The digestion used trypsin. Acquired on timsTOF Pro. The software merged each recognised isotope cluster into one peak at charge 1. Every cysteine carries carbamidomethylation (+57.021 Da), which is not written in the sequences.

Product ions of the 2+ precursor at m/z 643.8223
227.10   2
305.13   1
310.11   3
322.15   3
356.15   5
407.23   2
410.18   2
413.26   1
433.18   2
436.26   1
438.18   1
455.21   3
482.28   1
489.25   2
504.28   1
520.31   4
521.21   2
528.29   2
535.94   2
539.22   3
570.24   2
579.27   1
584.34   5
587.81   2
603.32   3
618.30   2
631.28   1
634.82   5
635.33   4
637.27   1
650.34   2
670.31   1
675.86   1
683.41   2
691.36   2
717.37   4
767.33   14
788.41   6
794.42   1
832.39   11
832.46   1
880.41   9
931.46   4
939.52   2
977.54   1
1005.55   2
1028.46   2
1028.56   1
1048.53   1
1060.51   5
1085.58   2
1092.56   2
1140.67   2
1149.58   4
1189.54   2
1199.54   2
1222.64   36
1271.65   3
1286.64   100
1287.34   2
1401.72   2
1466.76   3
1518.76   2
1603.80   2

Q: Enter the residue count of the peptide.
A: 12 amino acid residues.

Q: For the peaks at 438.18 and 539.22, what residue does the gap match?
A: The distance between the peaks is 101.04, which fits the residue mass of threonine (T), 101.05.

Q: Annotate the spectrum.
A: {"310.11": "b3", "407.23": "y3", "410.18": "a5", "438.18": "b5", "520.31": "y4", "521.21": "b6-H2O", "539.22": "b6", "634.82": "parent-H2O(2+)", "767.33": "b8", "832.46": "y7-NH3", "880.41": "b9", "977.54": "y9", "1028.56": "y10-CH4SO", "1092.56": "y10", "1149.58": "y11", "1286.64": "parent"}

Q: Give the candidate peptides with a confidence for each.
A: HGDGATLDIM[+15.9949]LK (99%)

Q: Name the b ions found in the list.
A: b3, b5, b6, b8 and b9.